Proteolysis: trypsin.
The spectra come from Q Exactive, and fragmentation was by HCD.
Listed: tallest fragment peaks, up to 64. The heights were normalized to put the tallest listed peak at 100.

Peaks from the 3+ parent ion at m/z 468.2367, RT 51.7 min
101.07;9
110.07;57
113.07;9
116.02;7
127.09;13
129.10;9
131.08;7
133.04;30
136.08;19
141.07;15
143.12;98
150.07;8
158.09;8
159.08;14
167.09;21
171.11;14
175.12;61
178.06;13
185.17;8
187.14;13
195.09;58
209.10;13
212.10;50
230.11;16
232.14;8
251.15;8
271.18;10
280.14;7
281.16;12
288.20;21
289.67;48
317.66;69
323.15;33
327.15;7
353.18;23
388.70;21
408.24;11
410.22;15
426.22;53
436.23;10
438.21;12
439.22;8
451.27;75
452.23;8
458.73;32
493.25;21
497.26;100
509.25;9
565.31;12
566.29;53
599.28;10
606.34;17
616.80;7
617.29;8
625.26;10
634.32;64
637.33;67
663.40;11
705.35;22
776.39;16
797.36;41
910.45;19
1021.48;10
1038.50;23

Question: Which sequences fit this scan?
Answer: GLGHQIC(+57.02)ADYLR
Est. probability: 0.99

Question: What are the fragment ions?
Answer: 175.12 is y1+; 288.20 is y2+; 451.27 is y3+; 566.29 is y4+; 637.33 is y5+; 797.36 is y6+; 910.45 is y7+; 1038.50 is y8+; 616.80 is y10++; 171.11 is b2+; 493.25 is b5+; 606.34 is b6+; 158.09 is y1-NH3+; 271.18 is y2-NH3+; 1021.48 is y8-NH3+; 143.12 is a2+; 323.15 is int(GHQ); 436.23 is int(LGHQ); 101.07 is Imm-Q; 110.07 is Imm-H; 133.04 is Imm-C(cam); 136.08 is Imm-Y; 617.29 is y10++ M+1

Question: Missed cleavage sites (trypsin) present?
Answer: Zero.

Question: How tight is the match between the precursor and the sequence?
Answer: The calculated m/z is 468.2347, so the error is +4.2 ppm.

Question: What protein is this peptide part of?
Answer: tRNA-splicing ligase RtcB (rtcB, Q6LXF9), residues 239 to 250.

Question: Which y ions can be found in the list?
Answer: y1, y2, y3, y4, y5, y6, y7, y8 and y10.